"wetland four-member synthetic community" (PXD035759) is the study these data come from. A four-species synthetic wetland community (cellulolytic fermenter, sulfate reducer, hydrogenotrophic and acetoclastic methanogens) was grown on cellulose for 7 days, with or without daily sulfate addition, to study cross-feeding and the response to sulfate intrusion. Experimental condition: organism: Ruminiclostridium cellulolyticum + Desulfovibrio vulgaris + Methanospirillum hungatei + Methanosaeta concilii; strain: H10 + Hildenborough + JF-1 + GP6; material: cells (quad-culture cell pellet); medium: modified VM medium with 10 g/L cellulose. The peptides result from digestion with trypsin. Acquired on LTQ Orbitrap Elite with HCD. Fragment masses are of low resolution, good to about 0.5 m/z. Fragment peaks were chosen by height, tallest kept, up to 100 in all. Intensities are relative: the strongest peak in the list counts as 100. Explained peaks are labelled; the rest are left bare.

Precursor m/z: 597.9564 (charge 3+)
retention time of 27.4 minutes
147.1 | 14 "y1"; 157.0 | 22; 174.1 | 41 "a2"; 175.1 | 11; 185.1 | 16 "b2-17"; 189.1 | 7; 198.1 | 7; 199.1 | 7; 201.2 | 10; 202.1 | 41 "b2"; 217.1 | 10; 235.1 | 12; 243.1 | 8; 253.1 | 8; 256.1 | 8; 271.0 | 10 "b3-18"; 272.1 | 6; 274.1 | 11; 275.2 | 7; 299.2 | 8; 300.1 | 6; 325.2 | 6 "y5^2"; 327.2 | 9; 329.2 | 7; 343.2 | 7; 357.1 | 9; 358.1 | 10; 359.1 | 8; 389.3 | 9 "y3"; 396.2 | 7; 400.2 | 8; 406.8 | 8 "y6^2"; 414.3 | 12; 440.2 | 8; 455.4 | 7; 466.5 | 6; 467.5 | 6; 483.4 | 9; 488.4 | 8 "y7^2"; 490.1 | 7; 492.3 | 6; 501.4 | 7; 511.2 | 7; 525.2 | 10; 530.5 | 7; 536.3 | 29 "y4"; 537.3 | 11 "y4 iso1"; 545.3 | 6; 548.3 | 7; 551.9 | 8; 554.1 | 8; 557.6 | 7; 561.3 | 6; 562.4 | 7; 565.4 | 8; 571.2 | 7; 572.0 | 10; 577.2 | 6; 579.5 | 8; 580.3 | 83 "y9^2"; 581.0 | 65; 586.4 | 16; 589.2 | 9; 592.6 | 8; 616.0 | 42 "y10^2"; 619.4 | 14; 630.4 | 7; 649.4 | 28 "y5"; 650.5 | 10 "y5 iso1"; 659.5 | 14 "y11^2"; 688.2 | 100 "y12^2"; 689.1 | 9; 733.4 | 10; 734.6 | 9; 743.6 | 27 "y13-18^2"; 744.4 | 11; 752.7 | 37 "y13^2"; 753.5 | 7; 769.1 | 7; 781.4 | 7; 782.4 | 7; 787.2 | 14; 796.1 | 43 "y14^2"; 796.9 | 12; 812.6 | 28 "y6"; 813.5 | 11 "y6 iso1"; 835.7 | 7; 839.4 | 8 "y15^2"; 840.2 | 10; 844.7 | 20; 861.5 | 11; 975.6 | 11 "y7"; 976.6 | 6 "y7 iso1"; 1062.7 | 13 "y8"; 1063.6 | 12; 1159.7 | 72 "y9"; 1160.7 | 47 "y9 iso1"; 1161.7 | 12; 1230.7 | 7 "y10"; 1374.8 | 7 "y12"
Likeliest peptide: NSSEGSAPSYYIFNKK (near certain, 99%)
Molecular formula: C80H118N20O27
Bond coverage: 14 of 15
Source protein: Kelch repeat protein (Ccel_0108, B8I4E2)
Location: 402-417
Neutral mass: 1790.847 Da
Peptide ends: one end was not made by the enzyme